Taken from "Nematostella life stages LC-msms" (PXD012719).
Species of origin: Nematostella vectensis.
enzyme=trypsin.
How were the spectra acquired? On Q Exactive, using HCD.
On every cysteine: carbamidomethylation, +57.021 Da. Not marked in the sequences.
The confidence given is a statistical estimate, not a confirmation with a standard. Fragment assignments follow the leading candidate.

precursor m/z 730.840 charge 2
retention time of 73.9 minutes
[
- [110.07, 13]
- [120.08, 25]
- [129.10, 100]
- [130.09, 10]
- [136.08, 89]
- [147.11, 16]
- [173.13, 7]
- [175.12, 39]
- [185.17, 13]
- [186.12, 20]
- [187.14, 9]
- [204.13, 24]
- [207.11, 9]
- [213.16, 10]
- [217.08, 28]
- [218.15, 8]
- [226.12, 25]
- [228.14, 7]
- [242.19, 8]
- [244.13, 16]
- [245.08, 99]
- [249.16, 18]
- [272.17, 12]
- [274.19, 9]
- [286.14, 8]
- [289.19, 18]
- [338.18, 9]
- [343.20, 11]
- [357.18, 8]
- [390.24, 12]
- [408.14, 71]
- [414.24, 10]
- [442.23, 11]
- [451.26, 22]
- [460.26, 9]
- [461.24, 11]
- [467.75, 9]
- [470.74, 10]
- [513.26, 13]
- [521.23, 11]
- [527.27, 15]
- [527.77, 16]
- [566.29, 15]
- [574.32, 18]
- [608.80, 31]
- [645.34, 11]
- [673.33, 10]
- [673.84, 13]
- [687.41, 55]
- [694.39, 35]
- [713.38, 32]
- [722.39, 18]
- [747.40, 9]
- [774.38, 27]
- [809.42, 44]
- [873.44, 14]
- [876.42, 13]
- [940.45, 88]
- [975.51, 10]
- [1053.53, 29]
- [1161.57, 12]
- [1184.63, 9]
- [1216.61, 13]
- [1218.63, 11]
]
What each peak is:
175.12,y1
338.18,y2
451.26,y3
566.29,y4
694.39,y5
809.42,y6
940.45,y7
470.74,y7++
1053.53,y8
527.27,y8++
1216.61,y9
608.80,y9++
673.33,y10++
245.08,b2
408.14,b3
521.23,b4
217.08,a2
244.13,internal DK
136.08,immonium Y
527.77,y8++ iso1
673.84,y10++ iso1
Best match: DEYIMDKDIYR [99%]
PTMs: none; Molecular formula: C64H97N15O22S; Matched intensity: 50%; Bonds covered: 10 of 10; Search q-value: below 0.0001; Residues the ladder does not order: none